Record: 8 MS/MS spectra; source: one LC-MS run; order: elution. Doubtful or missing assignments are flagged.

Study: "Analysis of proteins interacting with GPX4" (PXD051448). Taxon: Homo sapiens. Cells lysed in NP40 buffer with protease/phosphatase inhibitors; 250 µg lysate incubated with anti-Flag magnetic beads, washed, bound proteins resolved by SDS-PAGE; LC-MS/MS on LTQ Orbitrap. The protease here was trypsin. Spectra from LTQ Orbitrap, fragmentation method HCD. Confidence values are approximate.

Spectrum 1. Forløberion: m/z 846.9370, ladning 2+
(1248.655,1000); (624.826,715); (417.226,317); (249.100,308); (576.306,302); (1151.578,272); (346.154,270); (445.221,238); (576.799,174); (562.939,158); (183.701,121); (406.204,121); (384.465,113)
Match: Q(-17.03)HPVPPPAQNQNQVR
Estimated confidence: 0.40
Other possibilities: none close
Precursor neutral mass: 1691.859 Da
Assignments:
(1248.655,1000) y11; (624.826,715) y11^2; (417.226,317) a4; (249.100,308) b2; (576.306,302) y10^2; (1151.578,272) y10; (346.154,270) b3; (445.221,238) b4; (576.799,174) ?; (562.939,158) ?; (183.701,121) ?; (406.204,121) ?; (384.465,113) ?

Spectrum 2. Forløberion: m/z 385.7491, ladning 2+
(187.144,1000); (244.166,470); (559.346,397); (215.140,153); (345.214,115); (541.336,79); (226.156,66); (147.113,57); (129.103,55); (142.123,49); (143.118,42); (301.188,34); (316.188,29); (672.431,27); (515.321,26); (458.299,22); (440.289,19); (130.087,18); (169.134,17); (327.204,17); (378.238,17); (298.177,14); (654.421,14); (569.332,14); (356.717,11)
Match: unknown
Precursor neutral mass: 769.484 Da

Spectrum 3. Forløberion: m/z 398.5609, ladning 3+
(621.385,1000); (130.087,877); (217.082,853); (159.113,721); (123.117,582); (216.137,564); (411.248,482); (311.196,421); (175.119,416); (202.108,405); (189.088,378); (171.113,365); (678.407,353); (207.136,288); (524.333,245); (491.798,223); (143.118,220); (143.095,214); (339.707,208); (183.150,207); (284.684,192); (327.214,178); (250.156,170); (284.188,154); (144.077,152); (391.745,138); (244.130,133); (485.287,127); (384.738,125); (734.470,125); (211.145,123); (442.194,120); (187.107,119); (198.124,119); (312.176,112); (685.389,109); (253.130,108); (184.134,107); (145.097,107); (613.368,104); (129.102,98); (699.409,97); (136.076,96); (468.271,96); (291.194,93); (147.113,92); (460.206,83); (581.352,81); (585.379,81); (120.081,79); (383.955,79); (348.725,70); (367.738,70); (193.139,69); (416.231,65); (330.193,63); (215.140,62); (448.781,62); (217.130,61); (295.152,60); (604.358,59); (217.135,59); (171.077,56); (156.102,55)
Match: (+57.02)-SVSELPIVHR
Estimated confidence: 0.65
Other possibilities: SVSE(+57.02)LPIVHR 0.10
The fragments leave the site open.
Precursor neutral mass: 1192.661 Da
Assignments (first sequence):
(621.385,1000) y5; (130.087,877) ?; (217.082,853) ?; (159.113,721) ?; (123.117,582) ?; (216.137,564) a2; (411.248,482) y3; (311.196,421) y5^2; (175.119,416) y1; (202.108,405) ?; (189.088,378) ?; (171.113,365) ?; (678.407,353) ?; (207.136,288) ?; (524.333,245) y4; (491.798,223) ?; (143.118,220) ?; (143.095,214) ?; (339.707,208) ?; (183.150,207) ?; (284.684,192) ?; (327.214,178) ?; (250.156,170) ?; (284.188,154) ?; (144.077,152) ?; (391.745,138) ?; (244.130,133) b2; (485.287,127) ?; (384.738,125) ?; (734.470,125) y6; (211.145,123) ?; (442.194,120) b4-H2O; (187.107,119) ?; (198.124,119) ?; (312.176,112) y2; (685.389,109) ?; (253.130,108) ?; (184.134,107) ?; (145.097,107) ?; (613.368,104) ?; (129.102,98) ?; (699.409,97) ?; (136.076,96) ?; (468.271,96) ?; (291.194,93) ?; (147.113,92) ?; (460.206,83) b4; (581.352,81) ?; (585.379,81) ?; (120.081,79) ?; (383.955,79) ?; (348.725,70) ?; (367.738,70) y6^2; (193.139,69) ?; (416.231,65) ?; (330.193,63) ?; (215.140,62) ?; (448.781,62) ?; (217.130,61) ?; (295.152,60) y2-NH3; (604.358,59) y5-NH3; (217.135,59) ?; (171.077,56) ?; (156.102,55) ?

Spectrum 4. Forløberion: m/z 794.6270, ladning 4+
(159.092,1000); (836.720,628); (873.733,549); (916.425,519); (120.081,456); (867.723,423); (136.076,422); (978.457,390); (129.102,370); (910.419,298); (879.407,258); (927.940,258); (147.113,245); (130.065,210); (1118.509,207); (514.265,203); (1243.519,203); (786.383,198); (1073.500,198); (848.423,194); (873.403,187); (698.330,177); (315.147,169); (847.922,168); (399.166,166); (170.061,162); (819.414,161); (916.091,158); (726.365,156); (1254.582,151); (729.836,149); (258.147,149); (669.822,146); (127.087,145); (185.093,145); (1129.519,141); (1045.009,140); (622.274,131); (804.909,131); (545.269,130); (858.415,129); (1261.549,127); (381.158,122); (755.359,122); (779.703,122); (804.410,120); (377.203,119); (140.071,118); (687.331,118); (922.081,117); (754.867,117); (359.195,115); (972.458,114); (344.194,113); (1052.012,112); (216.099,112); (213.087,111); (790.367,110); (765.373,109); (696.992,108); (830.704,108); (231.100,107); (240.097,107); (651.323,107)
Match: KETWQQGNTFTC(+57.02)SVLHEGLH(+57.02)NHHTEK
Estimated confidence: 0.35
Other possibilities: KETWQQGNTFTC(+57.02)SVLH(+57.02)EGLHNHHTEK 0.25; KETWQQGNTFTC(+57.02)SVLHE(+57.02)GLHNHHTEK 0.10
The fragments leave the site open.
Precursor neutral mass: 3174.479 Da
Assignments (first sequence):
(159.092,1000) immonium W; (836.720,628) ?; (873.733,549) ?; (916.425,519) ?; (120.081,456) immonium F; (867.723,423) ?; (136.076,422) ?; (978.457,390) y16^2; (129.102,370) y1-H2O; (910.419,298) ?; (879.407,258) ?; (927.940,258) y15^2; (147.113,245) y1; (130.065,210) ?; (1118.509,207) ?; (514.265,203) y4; (1243.519,203) ?; (786.383,198) ?; (1073.500,198) b9; (848.423,194) y14^2+i; (873.403,187) ?; (698.330,177) y11^2; (315.147,169) ?; (847.922,168) y14^2; (399.166,166) ?; (170.061,162) ?; (819.414,161) ?; (916.091,158) ?; (726.365,156) ?; (1254.582,151) b21-NH3^2; (729.836,149) ?; (258.147,149) b2; (669.822,146) ?; (127.087,145) ?; (185.093,145) ?; (1129.519,141) ?; (1045.009,140) ?; (622.274,131) ?; (804.909,131) y13^2+i; (545.269,130) b4; (858.415,129) b7; (1261.549,127) ?; (381.158,122) ?; (755.359,122) ?; (779.703,122) ?; (804.410,120) y13^2; (377.203,119) y3; (140.071,118) ?; (687.331,118) ?; (922.081,117) ?; (754.867,117) y12^2; (359.195,115) b3; (972.458,114) b8; (344.194,113) ?; (1052.012,112) y17^2; (216.099,112) ?; (213.087,111) ?; (790.367,110) precursor-NH3^4; (765.373,109) y6; (696.992,108) ?; (830.704,108) ?; (231.100,107) ?; (240.097,107) ?; (651.323,107) y5

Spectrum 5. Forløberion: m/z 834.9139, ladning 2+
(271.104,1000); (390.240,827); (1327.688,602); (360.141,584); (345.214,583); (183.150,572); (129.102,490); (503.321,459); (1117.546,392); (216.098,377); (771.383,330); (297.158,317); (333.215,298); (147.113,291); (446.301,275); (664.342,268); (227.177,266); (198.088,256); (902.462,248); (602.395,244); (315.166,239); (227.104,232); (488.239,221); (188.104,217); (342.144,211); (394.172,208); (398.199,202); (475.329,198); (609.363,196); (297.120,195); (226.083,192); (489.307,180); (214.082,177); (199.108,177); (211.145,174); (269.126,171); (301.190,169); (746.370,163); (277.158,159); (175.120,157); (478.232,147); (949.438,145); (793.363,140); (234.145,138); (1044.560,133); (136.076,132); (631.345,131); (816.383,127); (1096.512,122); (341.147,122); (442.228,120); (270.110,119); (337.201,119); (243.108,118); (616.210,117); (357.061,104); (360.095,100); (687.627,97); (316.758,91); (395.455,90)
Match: (+27.99)-ANGAPISQGVDTANPTK
Estimated confidence: 0.85
Other possibilities: none close
Monoisotopic mass: 1667.8115 Da; Cleavages seen: 9 of 16; Precursor neutral mass: 1667.813 Da
Assignments:
(271.104,1000) b3; (390.240,827) ?; (1327.688,602) y13; (360.141,584) ?; (345.214,583) y3; (183.150,572) ?; (129.102,490) y1-H2O; (503.321,459) ?; (1117.546,392) y11; (216.098,377) ?; (771.383,330) ?; (297.158,317) ?; (333.215,298) ?; (147.113,291) y1; (446.301,275) ?; (664.342,268) y13^2; (227.177,266) ?; (198.088,256) ?; (902.462,248) y9; (602.395,244) ?; (315.166,239) ?; (227.104,232) ?; (488.239,221) ?; (188.104,217) ?; (342.144,211) b4; (394.172,208) ?; (398.199,202) ?; (475.329,198) ?; (609.363,196) ?; (297.120,195) ?; (226.083,192) ?; (489.307,180) ?; (214.082,177) b2; (199.108,177) ?; (211.145,174) ?; (269.126,171) ?; (301.190,169) ?; (746.370,163) y7; (277.158,159) ?; (175.120,157) ?; (478.232,147) ?; (949.438,145) ?; (793.363,140) ?; (234.145,138) ?; (1044.560,133) ?; (136.076,132) ?; (631.345,131) y6; (816.383,127) ?; (1096.512,122) ?; (341.147,122) ?; (442.228,120) y4-NH3; (270.110,119) ?; (337.201,119) ?; (243.108,118) a3; (616.210,117) ?; (357.061,104) ?; (360.095,100) ?; (687.627,97) ?; (316.758,91) ?; (395.455,90) ?

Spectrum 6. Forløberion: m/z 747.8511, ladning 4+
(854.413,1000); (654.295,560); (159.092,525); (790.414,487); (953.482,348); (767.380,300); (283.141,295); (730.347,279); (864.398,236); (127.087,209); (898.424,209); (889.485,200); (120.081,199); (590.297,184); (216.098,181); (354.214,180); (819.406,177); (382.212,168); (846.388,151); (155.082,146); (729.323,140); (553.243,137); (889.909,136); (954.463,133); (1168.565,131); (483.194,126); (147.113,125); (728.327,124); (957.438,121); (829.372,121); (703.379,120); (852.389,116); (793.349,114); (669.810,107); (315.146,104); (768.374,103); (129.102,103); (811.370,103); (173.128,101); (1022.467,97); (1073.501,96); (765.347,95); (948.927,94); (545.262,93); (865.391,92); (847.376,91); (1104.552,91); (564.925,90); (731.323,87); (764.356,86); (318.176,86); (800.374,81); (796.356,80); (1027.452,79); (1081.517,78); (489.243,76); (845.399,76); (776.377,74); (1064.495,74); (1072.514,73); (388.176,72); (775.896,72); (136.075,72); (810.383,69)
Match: GPQVYTMAPPKEEM(+31.99)TQSQVSITC(+57.02)M(+15.99)VK
Estimated confidence: 0.65
Other possibilities: GPQVYTM(+31.99)APPKEEMTQSQVSITC(+57.02)M(+15.99)VK 0.15
The fragments leave the site open.
Precursor neutral mass: 2987.375 Da
Assignments (first sequence):
(854.413,1000) y7; (654.295,560) y5; (159.092,525) ?; (790.414,487) y7-CH4SO; (953.482,348) y8; (767.380,300) y6; (283.141,295) b3; (730.347,279) ?; (864.398,236) ?; (127.087,209) a2; (898.424,209) ?; (889.485,200) y8-CH4SO; (120.081,199) ?; (590.297,184) y5-CH4SO; (216.098,181) ?; (354.214,180) a4; (819.406,177) ?; (382.212,168) b4; (846.388,151) ?; (155.082,146) b2; (729.323,140) ?; (553.243,137) y4; (889.909,136) ?; (954.463,133) ?; (1168.565,131) y10; (483.194,126) ?; (147.113,125) y1; (728.327,124) ?; (957.438,121) ?; (829.372,121) ?; (703.379,120) y6-CH4SO; (852.389,116) ?; (793.349,114) ?; (669.810,107) ?; (315.146,104) ?; (768.374,103) ?; (129.102,103) y1-H2O; (811.370,103) ?; (173.128,101) ?; (1022.467,97) y17^2; (1073.501,96) ?; (765.347,95) ?; (948.927,94) ?; (545.262,93) b5; (865.391,92) ?; (847.376,91) ?; (1104.552,91) ?; (564.925,90) ?; (731.323,87) ?; (764.356,86) ?; (318.176,86) ?; (800.374,81) ?; (796.356,80) b14^2; (1027.452,79) ?; (1081.517,78) y9; (489.243,76) ?; (845.399,76) ?; (776.377,74) ?; (1064.495,74) y9-NH3; (1072.514,73) ?; (388.176,72) ?; (775.896,72) ?; (136.075,72) immonium Y; (810.383,69) ?

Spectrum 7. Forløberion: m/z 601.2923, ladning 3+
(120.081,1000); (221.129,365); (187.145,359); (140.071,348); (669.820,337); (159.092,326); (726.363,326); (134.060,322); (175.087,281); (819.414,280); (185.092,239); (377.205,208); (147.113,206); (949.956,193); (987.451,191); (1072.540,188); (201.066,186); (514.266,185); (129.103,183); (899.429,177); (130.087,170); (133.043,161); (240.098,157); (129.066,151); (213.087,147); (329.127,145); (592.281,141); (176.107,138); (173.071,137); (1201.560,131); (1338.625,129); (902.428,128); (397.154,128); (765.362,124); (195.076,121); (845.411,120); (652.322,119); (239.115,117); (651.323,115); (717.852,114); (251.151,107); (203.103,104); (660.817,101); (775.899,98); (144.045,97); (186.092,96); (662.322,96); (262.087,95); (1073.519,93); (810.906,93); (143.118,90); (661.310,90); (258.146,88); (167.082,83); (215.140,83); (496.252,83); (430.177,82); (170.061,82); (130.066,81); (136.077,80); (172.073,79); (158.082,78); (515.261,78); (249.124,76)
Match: WLFETQPMESLYEK isolated at M+1
Estimated confidence: 0.35
Other possibilities: none close
Precursor neutral mass: 1800.855 Da (M+1 peak)
Assignments:
(120.081,1000) immonium F; (221.129,365) ?; (187.145,359) ?; (140.071,348) ?; (669.820,337) ?; (159.092,326) immonium W; (726.363,326) ?; (134.060,322) ?; (175.087,281) ?; (819.414,280) ?; (185.092,239) ?; (377.205,208) ?; (147.113,206) y1; (949.956,193) ?; (987.451,191) ?; (1072.540,188) ?; (201.066,186) ?; (514.266,185) ?; (129.103,183) y1-H2O; (899.429,177) y7; (130.087,170) y1-NH3; (133.043,161) ?; (240.098,157) ?; (129.066,151) ?; (213.087,147) ?; (329.127,145) ?; (592.281,141) ?; (176.107,138) ?; (173.071,137) ?; (1201.560,131) ?; (1338.625,129) ?; (902.428,128) b7; (397.154,128) ?; (765.362,124) ?; (195.076,121) ?; (845.411,120) ?; (652.322,119) ?; (239.115,117) ?; (651.323,115) ?; (717.852,114) ?; (251.151,107) ?; (203.103,104) ?; (660.817,101) ?; (775.899,98) ?; (144.045,97) ?; (186.092,96) ?; (662.322,96) ?; (262.087,95) ?; (1073.519,93) ?; (810.906,93) ?; (143.118,90) ?; (661.310,90) ?; (258.146,88) y2-H2O; (167.082,83) ?; (215.140,83) ?; (496.252,83) ?; (430.177,82) ?; (170.061,82) ?; (130.066,81) y2-NH3^2; (136.077,80) immonium Y; (172.073,79) ?; (158.082,78) ?; (515.261,78) ?; (249.124,76) ?

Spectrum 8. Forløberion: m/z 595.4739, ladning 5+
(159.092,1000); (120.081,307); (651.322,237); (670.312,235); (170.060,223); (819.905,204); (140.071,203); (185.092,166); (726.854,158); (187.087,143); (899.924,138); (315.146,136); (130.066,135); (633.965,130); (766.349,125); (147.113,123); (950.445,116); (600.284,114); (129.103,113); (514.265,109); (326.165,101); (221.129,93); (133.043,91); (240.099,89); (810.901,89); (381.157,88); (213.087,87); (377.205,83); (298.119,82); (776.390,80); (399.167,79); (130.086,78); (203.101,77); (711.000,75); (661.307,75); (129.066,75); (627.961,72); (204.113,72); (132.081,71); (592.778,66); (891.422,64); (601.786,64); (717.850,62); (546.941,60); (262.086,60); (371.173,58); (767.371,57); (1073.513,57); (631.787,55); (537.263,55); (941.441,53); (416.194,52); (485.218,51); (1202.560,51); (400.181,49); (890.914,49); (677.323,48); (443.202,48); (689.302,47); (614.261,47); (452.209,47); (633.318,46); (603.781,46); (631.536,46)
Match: ETWQQGNTFTC(+57.02)SVLHEGLHN(-17.03)HHTEK
Estimated confidence: 0.70
Other possibilities: none close
Precursor neutral mass: 2972.333 Da
Assignments:
(159.092,1000) immonium W; (120.081,307) immonium F; (651.322,237) y5; (670.312,235) ?; (170.060,223) ?; (819.905,204) ?; (140.071,203) ?; (185.092,166) ?; (726.854,158) ?; (187.087,143) ?; (899.924,138) ?; (315.146,136) WQ internal; (130.066,135) ?; (633.965,130) ?; (766.349,125) ?; (147.113,123) y1; (950.445,116) ?; (600.284,114) ?; (129.103,113) y1-H2O; (514.265,109) y4; (326.165,101) y5^2; (221.129,93) ?; (133.043,91) immonium C(cam); (240.099,89) ?; (810.901,89) y14^2; (381.157,88) ?; (213.087,87) b2-H2O; (377.205,83) y3; (298.119,82) ?; (776.390,80) ?; (399.167,79) b3-H2O; (130.086,78) y1-NH3; (203.101,77) a2; (711.000,75) ?; (661.307,75) y11^2; (129.066,75) ?; (627.961,72) y16^3; (204.113,72) ?; (132.081,71) ?; (592.778,66) y10^2; (891.422,64) y15^2+i; (601.786,64) ?; (717.850,62) y12^2; (546.941,60) ?; (262.086,60) TC(+57.02) internal; (371.173,58) ?; (767.371,57) ?; (1073.513,57) ?; (631.787,55) ?; (537.263,55) ?; (941.441,53) y16^2; (416.194,52) TWQ internal; (485.218,51) ?; (1202.560,51) ?; (400.181,49) ?; (890.914,49) y15^2; (677.323,48) ?; (443.202,48) y7^2; (689.302,47) ?; (614.261,47) ?; (452.209,47) ?; (633.318,46) y5-H2O; (603.781,46) ?; (631.536,46) ?